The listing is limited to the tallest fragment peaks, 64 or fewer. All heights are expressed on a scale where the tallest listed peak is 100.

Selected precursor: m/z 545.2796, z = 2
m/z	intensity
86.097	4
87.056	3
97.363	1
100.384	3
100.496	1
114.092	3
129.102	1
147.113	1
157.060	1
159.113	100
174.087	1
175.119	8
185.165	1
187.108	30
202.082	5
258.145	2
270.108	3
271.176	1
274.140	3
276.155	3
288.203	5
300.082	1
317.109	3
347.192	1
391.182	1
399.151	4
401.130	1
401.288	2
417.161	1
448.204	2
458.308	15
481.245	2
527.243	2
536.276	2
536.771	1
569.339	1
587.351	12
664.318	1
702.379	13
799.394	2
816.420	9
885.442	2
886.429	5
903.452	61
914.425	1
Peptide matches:
1. SVSNDEGLIR [99%]
PTMs: none; Formula: C44H76N14O18; Cleavages seen: 8 of 9; Protein: Flavin-dependent thymidylate synthase (thyX, A1B0K1); Protein positions: 80-89; Organism: Paracoccus denitrificans; Neutral mass: 1088.545 Da; Stretches of unproven order: S1-V2
Marked peaks: 86.10 = Imm-L/I; 87.06 = Imm-N; 159.11 = a2; 174.09 = int SN-CO; 175.12 = y1; 187.11 = b2; 202.08 = int SN; 271.18 = y2-NH3; 274.14 = b3; 288.20 = y2; 317.11 = int SND; 401.29 = y3; 458.31 = y4; 536.28 = p-H2O²⁺; 536.77 = p-NH3²⁺; 569.34 = y5-H2O; 587.35 = y5; 702.38 = y6; 799.39 = y7-NH3; 816.42 = y7; 885.44 = y8-H2O; 886.43 = y8-NH3; 903.45 = y8

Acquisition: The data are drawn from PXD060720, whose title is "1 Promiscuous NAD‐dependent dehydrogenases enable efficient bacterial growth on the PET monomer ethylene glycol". Species: Paracoccus denitrificans SD1. Enzyme: trypsin. Note that the data were acquired on Orbitrap Exploris 480 with HCD fragmentation.